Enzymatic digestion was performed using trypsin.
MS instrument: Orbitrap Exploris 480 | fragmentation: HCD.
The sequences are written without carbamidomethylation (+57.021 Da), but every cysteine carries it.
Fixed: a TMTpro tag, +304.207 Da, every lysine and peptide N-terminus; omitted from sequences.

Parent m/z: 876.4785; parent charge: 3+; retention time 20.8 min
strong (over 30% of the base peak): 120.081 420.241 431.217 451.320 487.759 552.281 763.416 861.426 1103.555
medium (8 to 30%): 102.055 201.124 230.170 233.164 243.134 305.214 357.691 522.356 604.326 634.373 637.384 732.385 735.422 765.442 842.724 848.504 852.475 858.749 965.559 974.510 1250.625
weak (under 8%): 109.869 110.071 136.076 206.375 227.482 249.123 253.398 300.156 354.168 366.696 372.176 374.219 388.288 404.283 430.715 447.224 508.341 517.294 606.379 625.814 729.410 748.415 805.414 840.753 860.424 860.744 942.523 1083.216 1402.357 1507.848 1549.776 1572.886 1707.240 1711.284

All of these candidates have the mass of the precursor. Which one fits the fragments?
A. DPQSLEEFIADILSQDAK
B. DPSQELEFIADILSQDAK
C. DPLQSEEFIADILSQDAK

B, sequence DPSQELEFIADILSQDAK.

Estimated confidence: probable
What each peak is:
- 102.055: Imm-E
- 120.081: Imm-F
- 201.124: int LS
- 243.134: int EL
- 300.156: int IAD
- 305.214: whole tag
- 354.168: int ELE-H2O
- 372.176: int ELE
- 374.219: y4-H2O(2+)
- 420.241: b1
- 447.224: int FIAD
- 451.320: y1
- 517.294: b2
- 522.356: y2
- 604.326: b3
- 637.384: y3
- 732.385: b4
- 748.415: y4-NH3
- 765.442: y4
- 852.475: y5
- 861.426: b5
- 965.559: y6
- 974.510: b6
- 1103.555: b7
- 1250.625: b8
- 1549.776: b11